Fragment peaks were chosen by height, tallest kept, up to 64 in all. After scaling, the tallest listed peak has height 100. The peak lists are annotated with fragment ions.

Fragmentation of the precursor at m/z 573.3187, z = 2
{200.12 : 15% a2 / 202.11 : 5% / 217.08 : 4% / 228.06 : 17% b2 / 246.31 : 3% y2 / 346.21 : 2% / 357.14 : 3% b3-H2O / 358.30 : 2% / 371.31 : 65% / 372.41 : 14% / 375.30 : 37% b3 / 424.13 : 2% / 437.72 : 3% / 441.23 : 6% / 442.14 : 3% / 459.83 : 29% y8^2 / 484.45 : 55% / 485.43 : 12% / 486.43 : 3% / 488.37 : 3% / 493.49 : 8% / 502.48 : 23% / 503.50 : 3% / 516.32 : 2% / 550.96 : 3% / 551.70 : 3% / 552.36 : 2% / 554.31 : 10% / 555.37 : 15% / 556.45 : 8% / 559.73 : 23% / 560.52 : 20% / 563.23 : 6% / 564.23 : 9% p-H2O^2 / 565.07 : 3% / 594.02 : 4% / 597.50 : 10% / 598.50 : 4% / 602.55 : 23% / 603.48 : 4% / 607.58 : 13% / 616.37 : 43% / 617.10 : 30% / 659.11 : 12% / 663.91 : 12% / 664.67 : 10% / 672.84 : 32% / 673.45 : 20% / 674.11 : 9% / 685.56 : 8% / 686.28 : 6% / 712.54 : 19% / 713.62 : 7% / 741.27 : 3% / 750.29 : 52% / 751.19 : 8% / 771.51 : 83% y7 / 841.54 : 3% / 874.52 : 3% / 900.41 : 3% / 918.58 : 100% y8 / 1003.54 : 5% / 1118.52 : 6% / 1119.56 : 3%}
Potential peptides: {"NIFPSLIDAR": "99%"}
Modifications: none
Chemical formula: C52H84N14O15
Error: -1.1 ppm
Share of listed intensity explained: 31%
Backbone bonds with an ion: 3 of 9
Stretches of unproven order: N1-I2, P4-D8, A9-R10

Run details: Organism(s): Bacteroides thetaiotaomicron. Sample details: strain: 3731. The proteins had been digested by trypsin. For these measurements the instrument was LTQ Orbitrap Classic. The fragment scans are low resolution (about ±0.5 m/z).